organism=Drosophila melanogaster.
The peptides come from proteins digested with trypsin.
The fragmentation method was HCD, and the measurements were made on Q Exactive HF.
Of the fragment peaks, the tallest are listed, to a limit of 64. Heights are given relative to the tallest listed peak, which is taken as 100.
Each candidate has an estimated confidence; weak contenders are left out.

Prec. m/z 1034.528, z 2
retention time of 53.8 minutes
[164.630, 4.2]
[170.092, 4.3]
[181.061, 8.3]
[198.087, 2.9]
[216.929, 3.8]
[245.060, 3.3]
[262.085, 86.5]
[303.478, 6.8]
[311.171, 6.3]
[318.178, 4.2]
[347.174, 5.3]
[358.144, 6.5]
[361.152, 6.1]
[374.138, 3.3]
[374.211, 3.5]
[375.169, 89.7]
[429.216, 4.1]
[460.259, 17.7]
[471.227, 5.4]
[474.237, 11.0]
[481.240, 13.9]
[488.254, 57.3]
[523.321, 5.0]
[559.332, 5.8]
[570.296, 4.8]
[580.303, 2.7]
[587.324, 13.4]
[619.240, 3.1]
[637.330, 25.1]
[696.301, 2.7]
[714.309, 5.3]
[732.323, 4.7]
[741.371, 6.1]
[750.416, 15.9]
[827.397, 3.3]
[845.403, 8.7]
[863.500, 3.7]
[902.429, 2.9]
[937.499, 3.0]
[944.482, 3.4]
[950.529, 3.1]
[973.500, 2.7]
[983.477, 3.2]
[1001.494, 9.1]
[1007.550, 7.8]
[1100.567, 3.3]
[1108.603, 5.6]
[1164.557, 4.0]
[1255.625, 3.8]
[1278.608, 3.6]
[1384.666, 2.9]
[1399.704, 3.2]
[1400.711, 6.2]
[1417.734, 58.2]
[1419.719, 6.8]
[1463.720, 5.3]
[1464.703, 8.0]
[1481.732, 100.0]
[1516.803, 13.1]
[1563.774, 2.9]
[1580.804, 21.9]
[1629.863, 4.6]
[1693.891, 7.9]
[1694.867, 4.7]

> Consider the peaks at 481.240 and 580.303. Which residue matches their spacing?
Here the gap is 99.063, a match for valine (V) with its residue mass of 99.068.

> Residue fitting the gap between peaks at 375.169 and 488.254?
gap=113.085; residue=leucine or isoleucine (L/I); residue mass=113.084

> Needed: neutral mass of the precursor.
2067.041 Da, from (m/z − 1.00728) × 2.

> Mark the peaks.
y3 at 318.178; y4 at 481.240; y5 at 580.303; y6 at 637.330; y7 at 750.416; y8 at 863.500; y9 at 950.529; y10 at 1007.550; y11 at 1108.603; y12 at 1255.625; y13 at 1384.666; y14 at 1481.732; y14^2+ at 741.371; y15 at 1580.804; y16 at 1693.891; b2 at 262.085; b3 at 375.169; b4 at 488.254; b5 at 587.324; y14-CH4SO at 1417.734; y14-H2O at 1463.720; y14-NH3 at 1464.703; y15-CH4SO at 1516.803; y15-NH3 at 1563.774; b2-CH4SO at 198.087; b2-NH3 at 245.060; b3-CH4SO at 311.171; b3-NH3 at 358.144; b4-NH3 at 471.227; b5-CH4SO at 523.321; b5-NH3 at 570.296; a3 at 347.174; a4 at 460.259; a5 at 559.332; int. PEM(ox) at 374.138; int. M(ox)II at 374.211; int. PEM(ox)TGS at 619.240

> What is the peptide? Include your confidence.
  NM(ox)IIVPEM(ox)TGSIIGVYNGK (99%)

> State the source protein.
40S ribosomal protein S15 (RpS15, Q7JZW2), residues 85 to 103.